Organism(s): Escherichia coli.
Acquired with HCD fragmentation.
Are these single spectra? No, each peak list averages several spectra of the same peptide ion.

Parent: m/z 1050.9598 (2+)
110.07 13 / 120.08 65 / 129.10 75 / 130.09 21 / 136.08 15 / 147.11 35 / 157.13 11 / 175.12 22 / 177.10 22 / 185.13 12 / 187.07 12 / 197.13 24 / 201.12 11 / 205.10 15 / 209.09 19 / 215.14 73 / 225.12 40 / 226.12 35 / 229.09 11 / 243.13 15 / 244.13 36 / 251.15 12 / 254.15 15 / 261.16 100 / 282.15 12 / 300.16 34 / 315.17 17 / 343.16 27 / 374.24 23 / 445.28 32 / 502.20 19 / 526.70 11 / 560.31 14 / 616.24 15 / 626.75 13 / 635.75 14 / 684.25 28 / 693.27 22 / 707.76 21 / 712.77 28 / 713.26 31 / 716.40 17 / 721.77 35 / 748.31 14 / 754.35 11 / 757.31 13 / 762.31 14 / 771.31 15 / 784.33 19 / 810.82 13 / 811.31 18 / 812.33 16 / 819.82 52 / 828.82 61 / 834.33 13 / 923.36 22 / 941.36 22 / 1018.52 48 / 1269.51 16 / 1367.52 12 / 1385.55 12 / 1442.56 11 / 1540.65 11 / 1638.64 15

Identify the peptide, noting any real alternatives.
#1 ELGFNNVEEAEDGVDALNK + a potassium ion in place of a proton (+37.956 Da) (site open), probability 0.99

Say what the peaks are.
120.08 is imm. F, 129.10 is y1-H2O, 130.09 is y1-NH3, 147.11 is y1, 157.13 is internal AL-CO, 177.10 is internal GF-CO, 185.13 is internal AL, 187.07 is internal DA, 205.10 is internal GF, 215.14 is a2, 225.12 is b2-H2O, 229.09 is internal NN, 243.13 is b2, 244.13 is y2-NH3, 261.16 is y2, 282.15 is b3-H2O, 300.16 is b3, 343.16 is internal GVDA, 374.24 is y3, 445.28 is y4, 560.31 is y5, 716.40 is y7, 1367.52 is b12-H2O, 1540.65 is y14, 1638.64 is b15-H2O

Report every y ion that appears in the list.
y1, y2, y3, y4, y5, y7 and y14.

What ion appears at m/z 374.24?
That's y3 at m/z 374.24, in other words the last 3 residues (LNK), charge 1+.

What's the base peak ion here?
The peak at m/z 261.16 comes from y2, that is, the last 2 residues (NK), charge 1+.